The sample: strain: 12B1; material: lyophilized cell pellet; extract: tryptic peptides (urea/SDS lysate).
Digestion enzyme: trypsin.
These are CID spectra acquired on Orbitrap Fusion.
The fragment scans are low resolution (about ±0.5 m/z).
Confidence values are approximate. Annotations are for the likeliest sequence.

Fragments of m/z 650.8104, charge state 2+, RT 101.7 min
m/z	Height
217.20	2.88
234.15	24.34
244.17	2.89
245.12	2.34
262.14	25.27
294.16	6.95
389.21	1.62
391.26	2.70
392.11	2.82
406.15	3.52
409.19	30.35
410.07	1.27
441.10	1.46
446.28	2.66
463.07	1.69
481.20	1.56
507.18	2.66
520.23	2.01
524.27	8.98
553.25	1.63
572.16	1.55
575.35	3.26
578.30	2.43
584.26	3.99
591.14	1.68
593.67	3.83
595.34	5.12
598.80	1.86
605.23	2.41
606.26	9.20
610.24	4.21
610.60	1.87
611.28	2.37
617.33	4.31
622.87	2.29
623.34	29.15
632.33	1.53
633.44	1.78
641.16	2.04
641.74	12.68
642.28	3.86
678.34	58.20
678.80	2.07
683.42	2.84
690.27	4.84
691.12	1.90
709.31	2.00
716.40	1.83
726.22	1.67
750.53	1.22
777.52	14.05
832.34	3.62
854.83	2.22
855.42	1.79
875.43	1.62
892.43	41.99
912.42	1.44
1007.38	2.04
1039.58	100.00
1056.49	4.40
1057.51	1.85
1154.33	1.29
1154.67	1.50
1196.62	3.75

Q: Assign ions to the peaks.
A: y2 = 294.16, y6 = 678.34, y7 = 777.52, y8 = 892.43, y9 = 1039.58, y9^2+ = 520.23, b2 = 262.14, b4 = 524.27, b5 = 623.34, b9 = 1007.38, b2-H2O = 244.17, b4-NH3 = 507.18, b5-H2O = 605.23, b5-NH3 = 606.26, a2 = 234.15, a5 = 595.34, y3 or b3 = 409.19, p-H2O^2+ = 641.74

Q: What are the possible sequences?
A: NFFDVPTADFK - secure

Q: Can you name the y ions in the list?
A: y2, y6, y7, y8 and y9.

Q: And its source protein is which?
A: Uncharacterized protein (AB1Y20_009596, A0AB34K4Q4), residues 207 to 217.

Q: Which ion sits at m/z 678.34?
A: It is y6 at m/z 678.34: the last 6 residues (PTADFK), charge 1+.

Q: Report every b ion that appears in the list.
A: b2, b4, b5 and b9.